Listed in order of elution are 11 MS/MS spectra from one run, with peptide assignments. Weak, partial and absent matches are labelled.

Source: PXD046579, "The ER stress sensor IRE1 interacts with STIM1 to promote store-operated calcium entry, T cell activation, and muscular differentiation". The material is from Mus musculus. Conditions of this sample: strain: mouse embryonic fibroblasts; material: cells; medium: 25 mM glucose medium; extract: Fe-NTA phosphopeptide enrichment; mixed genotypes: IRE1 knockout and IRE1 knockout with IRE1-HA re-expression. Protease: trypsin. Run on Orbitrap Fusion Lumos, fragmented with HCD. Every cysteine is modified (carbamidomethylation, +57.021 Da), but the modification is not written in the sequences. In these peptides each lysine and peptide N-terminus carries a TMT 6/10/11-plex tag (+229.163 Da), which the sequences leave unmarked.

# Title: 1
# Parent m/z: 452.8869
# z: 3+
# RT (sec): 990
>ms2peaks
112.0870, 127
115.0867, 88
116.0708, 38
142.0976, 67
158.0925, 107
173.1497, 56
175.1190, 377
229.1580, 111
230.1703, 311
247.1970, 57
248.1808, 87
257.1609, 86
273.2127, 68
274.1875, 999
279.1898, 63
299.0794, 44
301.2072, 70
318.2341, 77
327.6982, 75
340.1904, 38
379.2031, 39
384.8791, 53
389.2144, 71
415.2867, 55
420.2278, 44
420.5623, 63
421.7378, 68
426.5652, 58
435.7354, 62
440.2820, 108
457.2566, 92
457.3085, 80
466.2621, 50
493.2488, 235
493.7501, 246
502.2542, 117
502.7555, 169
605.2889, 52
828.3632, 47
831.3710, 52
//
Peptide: ARQS(ph)SEDVR
How sure: 99%
Also possible: none
Chemical formula: C48[13C]4H91N17[15N]O22P
Error: -0.6 ppm
Protein: Ephrin type-A receptor 2 (Epha2, Q03145)
Protein positions: 568-576
Organism: Mus musculus
Neutral mass: 1355.639 Da
Matched peaks:
mz,ion
112.0870,Imm-R-NH3
158.0925,y(1)-NH3
175.1190,y(1)
229.1580,b(2)^2+
230.1703,whole tag
257.1609,y(2)-NH3
273.2127,a(1)
274.1875,y(2)
301.2072,b(1)
327.6982,b(4)-H3PO4^2+
389.2144,y(3)
420.2278,prec-H3PO4^3+
420.5623,prec-H3PO4^3+ M+1
435.7354,b(6)-H3PO4^2+
440.2820,b(2)-NH3
457.3085,b(2)
493.2488,b(7)-H3PO4^2+
493.7501,b(7)-H3PO4^2+ M+1
605.2889,y(5)

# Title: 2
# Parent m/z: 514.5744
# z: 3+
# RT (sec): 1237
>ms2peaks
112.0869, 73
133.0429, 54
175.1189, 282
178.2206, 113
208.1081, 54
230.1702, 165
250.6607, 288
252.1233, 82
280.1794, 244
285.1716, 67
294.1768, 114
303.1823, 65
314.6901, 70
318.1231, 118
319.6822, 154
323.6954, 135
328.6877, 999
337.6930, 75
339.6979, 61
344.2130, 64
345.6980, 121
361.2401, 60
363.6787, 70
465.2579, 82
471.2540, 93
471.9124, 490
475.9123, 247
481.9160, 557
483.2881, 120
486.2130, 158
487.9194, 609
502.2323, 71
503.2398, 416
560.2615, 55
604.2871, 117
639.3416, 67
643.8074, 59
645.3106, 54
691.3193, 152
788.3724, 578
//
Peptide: GGRSS(ph)PSTPACR
How sure: 80%
Also possible: GGRS(ph)SPSTPACR, probability 15%
Protein: Chromatin assembly factor 1 subunit A (Chaf1a, Q9QWF0)
Protein positions: 290-301
Organism: Mus musculus
Neutral mass: 1540.701 Da
Matched peaks (first sequence):
mz,ion
112.0869,Imm-R-NH3
133.0429,Imm-C(cam)
175.1189,y(1)
230.1702,whole tag
250.6607,b(3)^2+
252.1233,y(4)^2+
285.1716,b(4)-H2O^2+
294.1768,b(4)^2+
318.1231,y(2)-NH3
328.6877,b(5)-H3PO4^2+
344.2130,b(2)
471.2540,b(8)-H3PO4^2+
481.9160,prec-H3PO4^3+
483.2881,b(3)-NH3
486.2130,y(4)-NH3
503.2398,y(4)
604.2871,y(5)
691.3193,y(6)
788.3724,y(7)

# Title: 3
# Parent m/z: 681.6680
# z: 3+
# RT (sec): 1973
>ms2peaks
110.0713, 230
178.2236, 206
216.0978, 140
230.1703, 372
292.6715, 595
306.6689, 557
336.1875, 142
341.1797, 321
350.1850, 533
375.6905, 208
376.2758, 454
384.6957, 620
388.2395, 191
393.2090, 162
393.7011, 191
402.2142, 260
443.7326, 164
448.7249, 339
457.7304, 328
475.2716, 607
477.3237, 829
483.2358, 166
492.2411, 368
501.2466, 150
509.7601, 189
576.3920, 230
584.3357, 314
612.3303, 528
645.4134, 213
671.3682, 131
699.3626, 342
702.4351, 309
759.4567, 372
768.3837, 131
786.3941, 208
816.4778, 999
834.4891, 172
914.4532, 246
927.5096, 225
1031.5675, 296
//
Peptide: ASSHSSQSQGGGS(ph)VTK
How sure: 90%
Also possible: ASSHSSQS(ph)QGGGSVTK, probability 5%
Chemical formula: C74[13C]8H138N23[15N]2O33P
Error: -0.7 ppm
Protein: Prelamin-A/C (Lmna, P48678)
Protein positions: 402-417
Organism: Mus musculus
Neutral mass: 2041.982 Da
Matched peaks (first sequence):
mz,ion
110.0713,Imm-H
216.0978,internal SQ
230.1703,whole tag
306.6689,b(4)^2+
341.1797,b(5)-H2O^2+
350.1850,b(5)^2+
376.2758,y(1)
384.6957,b(6)-H2O^2+
388.2395,b(2)
393.7011,b(6)^2+
448.7249,b(7)-H2O^2+
457.7304,b(7)^2+
475.2716,b(3)
477.3237,y(2)
492.2411,b(8)-H2O^2+
501.2466,b(8)^2+
576.3920,y(3)
584.3357,a(4)
612.3303,b(4)
645.4134,y(4)-H3PO4
671.3682,a(5)
699.3626,b(5)
702.4351,y(5)-H3PO4
759.4567,y(6)-H3PO4
768.3837,b(6)-H2O
786.3941,b(6)
816.4778,y(7)-H3PO4
914.4532,b(7)
1031.5675,y(9)-H3PO4

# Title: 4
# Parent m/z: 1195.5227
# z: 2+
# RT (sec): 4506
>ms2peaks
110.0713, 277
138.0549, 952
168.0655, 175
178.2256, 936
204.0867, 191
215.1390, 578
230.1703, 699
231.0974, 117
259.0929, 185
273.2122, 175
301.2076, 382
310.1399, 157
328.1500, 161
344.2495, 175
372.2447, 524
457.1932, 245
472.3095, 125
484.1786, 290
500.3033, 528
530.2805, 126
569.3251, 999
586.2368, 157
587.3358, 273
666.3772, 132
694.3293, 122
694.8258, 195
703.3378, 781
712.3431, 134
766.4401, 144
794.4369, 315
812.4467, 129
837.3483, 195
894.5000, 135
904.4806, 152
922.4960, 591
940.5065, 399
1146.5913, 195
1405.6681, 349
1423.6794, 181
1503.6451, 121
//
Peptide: AAQSPQQHSSGDPTEEES(ph)PV
How sure: 50%
Also possible: AAQSPQQHS(ph)SGDPTEEESPV, probability 25%; AAQSPQQHSS(ph)GDPTEEESPV, probability 5%
Protein: Monocarboxylate transporter 1 (Slc16a1, P53986)
Protein positions: 474-493
Organism: Mus musculus
Neutral mass: 2389.031 Da
Matched peaks (first sequence):
mz,ion
110.0713,Imm-H
215.1390,y(2)
230.1703,whole tag
231.0974,internal TE
259.0929,internal EE
273.2122,a(1)
301.2076,b(1)
310.1399,internal PTE-H2O
328.1500,internal PTE
344.2495,a(2)
372.2447,b(2)
457.1932,internal PTEE
472.3095,a(3)
500.3033,b(3)
569.3251,b(4)-H2O
586.2368,internal PTEEE
587.3358,b(4)
666.3772,b(5)-H2O
703.3378,b(12)-H2O^2+
712.3431,b(12)^2+
794.4369,b(6)-H2O
812.4467,b(6)
922.4960,b(7)-H2O
940.5065,b(7)
1146.5913,b(9)-H2O
1405.6681,b(12)-H2O
1423.6794,b(12)

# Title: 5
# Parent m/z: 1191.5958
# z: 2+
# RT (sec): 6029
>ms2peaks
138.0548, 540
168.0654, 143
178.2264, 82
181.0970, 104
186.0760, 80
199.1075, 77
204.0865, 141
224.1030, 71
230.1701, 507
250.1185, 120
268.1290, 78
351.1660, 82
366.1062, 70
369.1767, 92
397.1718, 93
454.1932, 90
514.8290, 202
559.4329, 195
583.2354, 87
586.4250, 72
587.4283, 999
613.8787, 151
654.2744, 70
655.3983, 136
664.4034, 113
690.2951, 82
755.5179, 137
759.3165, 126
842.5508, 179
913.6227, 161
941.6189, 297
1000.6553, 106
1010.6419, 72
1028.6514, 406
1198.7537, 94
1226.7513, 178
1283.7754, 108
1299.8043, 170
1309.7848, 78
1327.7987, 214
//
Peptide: KPASVSPTTPTS(ph)PTEGEAS
How sure: 90%
Also possible: KPASVSPTTPT(ph)SPTEGEAS, probability 5%
Chemical formula: C93[13C]8H167N22[15N]2O39P
Error: +0.1 ppm
Protein: Cytoplasmic dynein 1 light intermediate chain 1 (Dync1li1, Q8R1Q8)
Protein positions: 505-523
Organism: Mus musculus
Neutral mass: 2381.177 Da
Matched peaks (first sequence):
mz,ion
181.0970,internal PT-H2O
199.1075,internal PT
230.1701,whole tag
366.1062,internal PTS(ph)
559.4329,a(1)
587.4283,b(1)
655.3983,b(9)-H2O^2+
664.4034,b(9)^2+
690.2951,y(7)
755.5179,b(3)
759.3165,y(8)-H3PO4
842.5508,b(4)
913.6227,a(5)
941.6189,b(5)
1000.6553,a(6)
1010.6419,b(6)-H2O
1028.6514,b(6)
1198.7537,a(8)
1226.7513,b(8)
1299.8043,a(9)
1309.7848,b(9)-H2O
1327.7987,b(9)

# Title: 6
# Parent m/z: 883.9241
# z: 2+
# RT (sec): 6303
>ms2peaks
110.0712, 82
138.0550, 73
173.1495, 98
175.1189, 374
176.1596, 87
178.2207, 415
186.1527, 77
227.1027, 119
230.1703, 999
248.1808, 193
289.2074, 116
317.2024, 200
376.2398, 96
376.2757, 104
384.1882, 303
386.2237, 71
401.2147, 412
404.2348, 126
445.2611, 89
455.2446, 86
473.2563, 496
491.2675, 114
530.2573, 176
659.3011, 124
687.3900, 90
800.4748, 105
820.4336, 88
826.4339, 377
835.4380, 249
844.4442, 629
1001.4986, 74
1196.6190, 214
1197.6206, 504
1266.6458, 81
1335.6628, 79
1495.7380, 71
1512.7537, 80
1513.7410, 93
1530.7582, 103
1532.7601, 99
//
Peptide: SSS(ph)PVLVEEEPER
How sure: 98%
Also possible: none
Chemical formula: C69[13C]4H121N17[15N]O30P
Error: -0.1 ppm
Protein: Phosphatase and actin regulator 4 (Phactr4, Q501J7)
Protein positions: 116-128
Organism: Mus musculus
Neutral mass: 1765.834 Da
Matched peaks:
mz,ion
175.1189,y(1)
230.1703,whole tag
289.2074,a(1)
317.2024,b(1)
376.2398,a(2)
384.1882,y(3)-NH3
386.2237,b(2)-H2O
401.2147,y(3)
404.2348,b(2)
473.2563,b(3)-H3PO4
530.2573,y(4)
659.3011,y(5)
1196.6190,y(10)

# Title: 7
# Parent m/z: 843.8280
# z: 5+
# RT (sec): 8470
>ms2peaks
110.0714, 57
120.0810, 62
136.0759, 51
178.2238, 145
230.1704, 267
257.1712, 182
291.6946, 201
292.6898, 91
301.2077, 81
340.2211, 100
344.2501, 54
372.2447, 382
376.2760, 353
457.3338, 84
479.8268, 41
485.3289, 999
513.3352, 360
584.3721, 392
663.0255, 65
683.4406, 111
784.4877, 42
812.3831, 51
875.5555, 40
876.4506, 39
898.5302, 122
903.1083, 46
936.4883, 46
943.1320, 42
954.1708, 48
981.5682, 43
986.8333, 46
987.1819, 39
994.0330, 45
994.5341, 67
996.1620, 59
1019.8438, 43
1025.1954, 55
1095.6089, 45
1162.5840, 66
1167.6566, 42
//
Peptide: AAIPPPVYEEPDRPRS(ph)PTGPSNSFLANM(ox)GGTVAHK
How sure: 75%
Also possible: AAIPPPVYEEPDRPRSPTGPSNS(ph)FLANM(ox)GGTVAHK, probability 5%; AAIPPPVYEEPDRPRSPTGPS(ph)NSFLANM(ox)GGTVAHK, probability 5%
Protein: Splicing factor 45 (Rbm17, Q8JZX4)
Protein positions: 207-241
Organism: Mus musculus
Neutral mass: 4214.104 Da
Matched peaks (first sequence):
mz,ion
110.0714,Imm-H
120.0810,Imm-F
136.0759,Imm-Y
230.1704,whole tag
257.1712,y(2)^2+
292.6898,y(3)^2+
301.2077,b(1)
344.2501,a(2)
372.2447,b(2)
376.2760,y(1)
457.3338,a(3)
485.3289,b(3)
513.3352,y(2)
584.3721,y(3)
683.4406,y(4)
784.4877,y(5)
875.5555,b(7)
898.5302,y(7)
903.1083,y(23)^3+
981.5682,y(8)-CH4SO
994.0330,b(16)-H3PO4^2+
994.5341,b(16)-H3PO4^2+ M+1
1095.6089,y(9)-CH4SO
1167.6566,b(9)

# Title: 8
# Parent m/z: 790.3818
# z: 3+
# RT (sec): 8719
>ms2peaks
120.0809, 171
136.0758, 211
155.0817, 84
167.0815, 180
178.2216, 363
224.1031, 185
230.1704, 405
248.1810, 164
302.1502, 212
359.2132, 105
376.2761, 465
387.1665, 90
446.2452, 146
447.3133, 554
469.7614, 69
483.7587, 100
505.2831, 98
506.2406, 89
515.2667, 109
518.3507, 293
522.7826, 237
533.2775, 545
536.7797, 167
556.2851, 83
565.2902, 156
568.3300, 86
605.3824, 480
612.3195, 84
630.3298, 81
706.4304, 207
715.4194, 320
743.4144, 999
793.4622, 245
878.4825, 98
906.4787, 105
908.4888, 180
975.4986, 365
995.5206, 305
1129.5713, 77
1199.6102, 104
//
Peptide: ESSPLYS(ph)PGFSDSTSAAK
How sure: 99%
Also possible: none
Chemical formula: C95[13C]8H160N21[15N]2O38P
Error: -0.2 ppm
Protein: Microtubule-associated protein 1B (Map1b, P14873)
Protein positions: 1787-1804
Organism: Mus musculus
Neutral mass: 2368.124 Da
Matched peaks:
mz,ion
120.0809,Imm-F
136.0758,Imm-Y
155.0817,internal PG
230.1704,whole tag
302.1502,internal PGF
359.2132,b(1)
376.2761,y(1)
446.2452,b(2)
447.3133,y(2)
505.2831,a(3)
515.2667,b(3)-H2O
518.3507,y(3)
533.2775,b(3)
605.3824,y(4)
612.3195,b(4)-H2O
630.3298,b(4)
706.4304,y(5)
715.4194,a(5)
743.4144,b(5)
793.4622,y(6)
878.4825,a(6)
906.4787,b(6)
908.4888,y(7)
975.4986,b(7)-H3PO4
995.5206,y(8)
1129.5713,b(9)-H3PO4
1199.6102,y(10)

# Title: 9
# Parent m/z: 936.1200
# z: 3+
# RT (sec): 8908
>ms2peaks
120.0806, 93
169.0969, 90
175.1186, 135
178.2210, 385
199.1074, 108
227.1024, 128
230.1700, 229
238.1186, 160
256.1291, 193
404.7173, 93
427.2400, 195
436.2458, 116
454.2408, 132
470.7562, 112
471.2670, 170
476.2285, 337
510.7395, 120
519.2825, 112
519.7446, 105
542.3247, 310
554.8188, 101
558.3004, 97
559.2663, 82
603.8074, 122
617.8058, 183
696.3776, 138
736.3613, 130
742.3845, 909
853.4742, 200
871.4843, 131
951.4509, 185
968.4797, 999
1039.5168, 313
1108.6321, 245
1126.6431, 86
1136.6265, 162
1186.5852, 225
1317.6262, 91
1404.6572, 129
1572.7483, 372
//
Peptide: SRS(ph)PVDSPVPASMFAPEPSSPGAAR
How sure: 80%
Also possible: S(ph)RSPVDSPVPASMFAPEPSSPGAAR, probability 15%
Protein: GTP-binding protein 1 (Gtpbp1, O08582)
Protein positions: 6-30
Organism: Mus musculus
Neutral mass: 2805.338 Da
Matched peaks (first sequence):
mz,ion
120.0806,Imm-F
169.0969,internal PA
175.1186,y(1)
199.1074,internal PE-CO
227.1024,internal PE
230.1700,whole tag
238.1186,internal PAS-H2O
256.1291,internal PAS
427.2400,b(6)-H3PO4^2+
454.2408,y(5)-NH3
470.7562,b(7)-H3PO4^2+
471.2670,y(5)
476.2285,b(6)^2+
510.7395,b(7)-H2O^2+
519.2825,b(8)-H3PO4^2+
519.7446,b(7)^2+
542.3247,b(3)-H3PO4
558.3004,y(6)
559.2663,b(8)-H2O^2+
617.8058,b(9)^2+
696.3776,b(12)-H3PO4^2+
736.3613,b(12)-H2O^2+
742.3845,y(8)
853.4742,b(6)-H3PO4
951.4509,b(6)
968.4797,y(10)
1039.5168,y(11)
1136.6265,b(9)-H3PO4
1186.5852,y(12)
1317.6262,y(13)
1404.6572,y(14)
1572.7483,y(16)

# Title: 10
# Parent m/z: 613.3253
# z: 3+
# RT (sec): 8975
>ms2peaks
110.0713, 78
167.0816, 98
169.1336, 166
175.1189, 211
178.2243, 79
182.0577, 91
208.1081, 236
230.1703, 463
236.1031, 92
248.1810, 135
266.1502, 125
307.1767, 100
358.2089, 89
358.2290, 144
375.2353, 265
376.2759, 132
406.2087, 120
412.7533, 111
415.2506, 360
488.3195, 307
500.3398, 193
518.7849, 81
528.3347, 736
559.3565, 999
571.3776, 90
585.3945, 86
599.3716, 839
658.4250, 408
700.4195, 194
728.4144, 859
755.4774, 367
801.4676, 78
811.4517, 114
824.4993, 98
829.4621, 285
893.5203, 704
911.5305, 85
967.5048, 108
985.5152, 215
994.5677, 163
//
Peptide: QGLAETSS(ph)PVAISLR
How sure: 95%
Also possible: none
Chemical formula: C73[13C]4H134N20[15N]O28P
Error: -0.5 ppm
Protein: Pericentriolar material 1 protein (Pcm1, Q9R0L6)
Protein positions: 852-866
Organism: Mus musculus
Neutral mass: 1836.954 Da
Matched peaks:
mz,ion
175.1189,y(1)
230.1703,whole tag
358.2089,y(3)-NH3
358.2290,b(1)
375.2353,y(3)
412.7533,y(8)-H3PO4^2+
415.2506,b(2)
488.3195,y(4)
500.3398,a(3)
528.3347,b(3)
559.3565,y(5)
571.3776,a(4)
599.3716,b(4)
658.4250,y(6)
700.4195,a(5)
728.4144,b(5)
755.4774,y(7)
801.4676,a(6)
811.4517,b(6)-H2O
824.4993,y(8)-H3PO4
829.4621,b(6)
911.5305,y(9)-H3PO4
985.5152,b(8)-H3PO4

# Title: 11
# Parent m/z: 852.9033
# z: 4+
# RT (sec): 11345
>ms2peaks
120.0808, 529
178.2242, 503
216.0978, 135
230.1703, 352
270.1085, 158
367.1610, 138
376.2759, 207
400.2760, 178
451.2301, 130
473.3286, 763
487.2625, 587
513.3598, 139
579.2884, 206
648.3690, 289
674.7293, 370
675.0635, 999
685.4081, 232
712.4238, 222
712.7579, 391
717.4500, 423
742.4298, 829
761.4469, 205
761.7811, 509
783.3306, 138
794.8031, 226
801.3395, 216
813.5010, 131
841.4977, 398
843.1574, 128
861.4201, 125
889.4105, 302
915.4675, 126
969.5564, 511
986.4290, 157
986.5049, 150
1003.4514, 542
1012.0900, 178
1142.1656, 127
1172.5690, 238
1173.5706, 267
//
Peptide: no reliable match
Neutral mass: 3407.584 Da